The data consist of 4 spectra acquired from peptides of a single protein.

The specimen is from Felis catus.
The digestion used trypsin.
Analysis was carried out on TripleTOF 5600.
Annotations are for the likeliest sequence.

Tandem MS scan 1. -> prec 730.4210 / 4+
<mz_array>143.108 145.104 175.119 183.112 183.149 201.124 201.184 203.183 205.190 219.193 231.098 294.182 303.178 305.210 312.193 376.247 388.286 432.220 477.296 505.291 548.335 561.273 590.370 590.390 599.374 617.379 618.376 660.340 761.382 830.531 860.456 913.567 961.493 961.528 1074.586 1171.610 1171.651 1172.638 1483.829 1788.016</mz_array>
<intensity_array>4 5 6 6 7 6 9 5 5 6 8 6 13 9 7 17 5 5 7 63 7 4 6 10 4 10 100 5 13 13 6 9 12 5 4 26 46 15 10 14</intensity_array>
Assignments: 175.119 -> y1, 183.112 -> int VT-H2O, 201.124 -> int VT, 231.098 -> int TE, 294.182 -> int PIT-H2O, 303.178 -> y2, 305.210 -> tag ion, 312.193 -> int PIT, 376.247 -> b1, 432.220 -> y3, 477.296 -> a2, 505.291 -> b2, 561.273 -> y4, 590.390 -> a3, 618.376 -> b3, 660.340 -> y5, 761.382 -> y6, 830.531 -> b5, 860.456 -> y7, 913.567 -> b6-H2O, 961.493 -> y8, 1074.586 -> y9, 1171.651 -> y10, 1788.016 -> y13
Interpretation: [+304.2054]-AELLVTEAPSK[+304.2054]PITVTVEEQR (99%)

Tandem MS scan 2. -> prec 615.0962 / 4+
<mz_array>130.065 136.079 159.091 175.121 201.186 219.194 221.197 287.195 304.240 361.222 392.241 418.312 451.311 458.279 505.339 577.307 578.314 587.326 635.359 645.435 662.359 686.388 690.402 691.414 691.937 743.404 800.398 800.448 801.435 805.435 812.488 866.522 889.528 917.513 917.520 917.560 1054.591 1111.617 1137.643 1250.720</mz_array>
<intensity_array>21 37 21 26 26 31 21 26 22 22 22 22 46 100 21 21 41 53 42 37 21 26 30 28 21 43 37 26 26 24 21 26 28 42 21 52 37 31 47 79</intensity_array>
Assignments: 175.121 -> y1, 361.222 -> y3, 392.241 -> b1, 458.279 -> y4, 578.314 -> b8 2+, 587.326 -> y5, 686.388 -> y6, 690.402 -> b4, 691.414 -> b10 2+, 743.404 -> y7, 917.520 -> b6, 1054.591 -> b7, 1137.643 -> b8-H2O, 1250.720 -> b9-H2O
Interpretation: [+304.2054]-SQGLNLHTLLYLGGVEPSVR (99%)

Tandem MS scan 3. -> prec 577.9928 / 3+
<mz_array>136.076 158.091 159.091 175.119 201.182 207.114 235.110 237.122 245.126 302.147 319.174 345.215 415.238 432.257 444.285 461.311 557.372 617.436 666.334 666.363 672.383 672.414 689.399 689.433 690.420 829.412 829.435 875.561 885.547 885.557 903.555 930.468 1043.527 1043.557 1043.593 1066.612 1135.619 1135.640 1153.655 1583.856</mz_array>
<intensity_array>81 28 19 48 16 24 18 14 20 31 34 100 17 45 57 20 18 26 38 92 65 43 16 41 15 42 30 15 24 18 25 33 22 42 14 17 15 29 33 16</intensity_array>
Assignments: 136.076 -> Imm-Y, 158.091 -> y1-NH3, 175.119 -> y1, 207.114 -> int SF-CO, 235.110 -> int SF, 245.126 -> y2-NH3, 302.147 -> y3-NH3, 319.174 -> y3, 345.215 -> b3 2+, 432.257 -> y4, 461.311 -> b1, 557.372 -> b2-NH3, 666.363 -> y6, 689.433 -> b3, 829.412 -> y7, 875.561 -> a5, 885.547 -> b5-H2O, 903.555 -> b5, 930.468 -> y8, 1043.557 -> y9, 1066.612 -> b6, 1135.640 -> b7-H2O, 1153.655 -> b7
Interpretation: [+304.2054]-RLDLTYSFLGSR (99%)

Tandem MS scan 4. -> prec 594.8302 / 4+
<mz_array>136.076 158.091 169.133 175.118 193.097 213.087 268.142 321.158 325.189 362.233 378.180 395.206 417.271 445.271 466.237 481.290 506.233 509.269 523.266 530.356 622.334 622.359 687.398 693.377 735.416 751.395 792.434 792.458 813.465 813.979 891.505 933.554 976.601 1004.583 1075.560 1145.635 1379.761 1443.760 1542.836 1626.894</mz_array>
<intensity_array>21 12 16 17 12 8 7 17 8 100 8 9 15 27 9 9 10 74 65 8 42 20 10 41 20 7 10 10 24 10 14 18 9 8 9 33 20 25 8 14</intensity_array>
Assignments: 136.076 -> Imm-Y, 158.091 -> y1-NH3, 175.118 -> y1, 213.087 -> int PD, 321.158 -> y2-NH3, 325.189 -> int PVQ, 362.233 -> b1, 378.180 -> y3-NH3, 395.206 -> y3, 445.271 -> b2-CH4SO, 466.237 -> y4, 481.290 -> int PVQR, 506.233 -> y5-NH3, 509.269 -> b2, 523.266 -> y5, 622.334 -> y6, 622.359 -> b3, 687.398 -> b4-CH4SO, 735.416 -> y7, 751.395 -> b4, 813.465 -> y15 2+, 933.554 -> y9, 1075.560 -> b7, 1145.635 -> y11, 1379.761 -> b10-CH4SO, 1443.760 -> b10, 1542.836 -> b11
Interpretation: [+304.2054]-GM[+15.9949]LEPVQRPDVVLVGAGYR (99%)

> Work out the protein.
Heparan sulfate proteoglycan 2 (HSPG2, A0ABI8AJX6).